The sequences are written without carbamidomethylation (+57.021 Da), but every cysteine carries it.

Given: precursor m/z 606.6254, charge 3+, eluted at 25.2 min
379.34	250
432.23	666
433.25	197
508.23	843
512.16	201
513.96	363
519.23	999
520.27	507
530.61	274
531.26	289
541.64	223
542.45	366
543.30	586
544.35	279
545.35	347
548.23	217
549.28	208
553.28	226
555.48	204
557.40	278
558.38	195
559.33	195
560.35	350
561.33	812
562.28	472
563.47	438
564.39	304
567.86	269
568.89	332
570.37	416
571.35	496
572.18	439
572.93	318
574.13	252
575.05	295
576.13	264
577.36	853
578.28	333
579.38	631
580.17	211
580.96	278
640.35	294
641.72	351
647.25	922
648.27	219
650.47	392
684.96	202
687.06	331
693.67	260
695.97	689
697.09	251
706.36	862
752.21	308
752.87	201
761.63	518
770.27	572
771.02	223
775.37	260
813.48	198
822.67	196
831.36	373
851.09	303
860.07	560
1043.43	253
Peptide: VGGTIEKDDGAQQSGAER
Confidence: confident, 99%
Modifications: none; Monoisotopic mass: 1816.8551 Da; Mass error: -0.4 ppm; Intensity explained: 29%; Backbone bonds with an ion: 9 of 17; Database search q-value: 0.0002; From protein: Retrotransposon hot spot (RHS) protein (TCDM_12365, V5B362); Location: 373-390; Taxon: Trypanosoma cruzi; Precursor neutral mass: 1816.854 Da; Stretches of unproven order: G3-T4, K7-A11, G15-R18
Interpreted peaks:
379.34	250 (n/a)
432.23	666 (y4)
433.25	197 (y4 M+1)
508.23	843 (n/a)
512.16	201 (n/a)
513.96	363 (n/a)
519.23	999 (y5)
520.27	507 (n/a)
530.61	274 (n/a)
531.26	289 (n/a)
541.64	223 (n/a)
542.45	366 (n/a)
543.30	586 (n/a)
544.35	279 (n/a)
545.35	347 (n/a)
548.23	217 (n/a)
549.28	208 (n/a)
553.28	226 (n/a)
555.48	204 (n/a)
557.40	278 (b6)
558.38	195 (n/a)
559.33	195 (n/a)
560.35	350 (n/a)
561.33	812 (n/a)
562.28	472 (n/a)
563.47	438 (n/a)
564.39	304 (n/a)
567.86	269 (n/a)
568.89	332 (n/a)
570.37	416 (n/a)
571.35	496 (n/a)
572.18	439 (n/a)
572.93	318 (n/a)
574.13	252 (n/a)
575.05	295 (n/a)
576.13	264 (n/a)
577.36	853 (n/a)
578.28	333 (n/a)
579.38	631 (n/a)
580.17	211 (n/a)
580.96	278 (n/a)
640.35	294 (n/a)
641.72	351 (n/a)
647.25	922 (y6)
648.27	219 (y6 M+1)
650.47	392 (b13 2+)
684.96	202 (b14-H2O 2+)
687.06	331 (n/a)
693.67	260 (b14 2+)
695.97	689 (y13 2+)
697.09	251 (n/a)
706.36	862 (n/a)
752.21	308 (y14 2+)
752.87	201 (n/a)
761.63	518 (n/a)
770.27	572 (n/a)
771.02	223 (n/a)
775.37	260 (y7)
813.48	198 (b17-H2O 2+)
822.67	196 (b17 2+ or y16-H2O 2+)
831.36	373 (y16 2+)
851.09	303 (n/a)
860.07	560 (y17 2+)
1043.43	253 (b11)

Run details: Biological source: Trypanosoma cruzi Dm28c. Conditions of this sample: strain: Dm28c; genotype: wild type. The digesting enzyme was trypsin. Acquired on LTQ Orbitrap XL ETD. Expect fragment mass errors of up to 0.5 m/z.